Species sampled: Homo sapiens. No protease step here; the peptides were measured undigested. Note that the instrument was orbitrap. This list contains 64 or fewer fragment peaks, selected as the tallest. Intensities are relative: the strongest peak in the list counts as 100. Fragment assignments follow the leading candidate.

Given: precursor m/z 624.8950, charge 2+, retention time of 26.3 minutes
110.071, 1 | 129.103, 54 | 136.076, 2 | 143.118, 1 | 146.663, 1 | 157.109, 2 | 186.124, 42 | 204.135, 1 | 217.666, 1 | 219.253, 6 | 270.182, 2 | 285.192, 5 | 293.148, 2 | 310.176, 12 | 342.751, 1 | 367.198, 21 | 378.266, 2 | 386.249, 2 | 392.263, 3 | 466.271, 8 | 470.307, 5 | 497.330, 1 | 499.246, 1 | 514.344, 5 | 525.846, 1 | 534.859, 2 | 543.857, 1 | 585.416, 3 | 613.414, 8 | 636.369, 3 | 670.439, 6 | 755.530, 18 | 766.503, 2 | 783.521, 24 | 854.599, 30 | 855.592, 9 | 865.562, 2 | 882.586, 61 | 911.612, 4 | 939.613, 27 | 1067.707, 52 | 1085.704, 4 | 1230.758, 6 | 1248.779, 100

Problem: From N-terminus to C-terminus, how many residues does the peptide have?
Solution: Length: 11 residues.

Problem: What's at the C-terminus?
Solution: Tyrosine, Y.

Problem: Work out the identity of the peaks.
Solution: 1248.78 precursor, 882.59 b8, 1067.71 b10, 186.12 int GK, 854.60 a8, 939.61 b9, 783.52 b7, 367.20 y3, 755.53 a7, 310.18 y2, 613.41 b5, 466.27 y4, 670.44 b6, 514.34 b4, 285.19 int KVG, 470.31 b9^2+, 911.61 a9, 636.37 y6, 392.26 b7^2+, 585.42 a5, 136.08 Imm-Y, 865.56 b8-NH3, 766.50 b7-NH3, 386.25 b3, 270.18 int VGI, 293.15 y2-NH3, 525.85 b10-NH3^2+

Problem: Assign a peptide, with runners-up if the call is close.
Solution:
#1 RTKKVGIVGKY: almost certain, 99%

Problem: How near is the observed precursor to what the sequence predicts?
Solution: The calculated m/z equals 624.8930; accordingly, the error equals +3.2 ppm.

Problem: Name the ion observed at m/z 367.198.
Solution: m/z 367.198 represents y3, namely the last 3 residues (GKY), charge 1+.

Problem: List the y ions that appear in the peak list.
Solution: y2, y3, y4 and y6.

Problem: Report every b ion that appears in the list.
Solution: b3, b4, b5, b6, b7, b8, b9 and b10.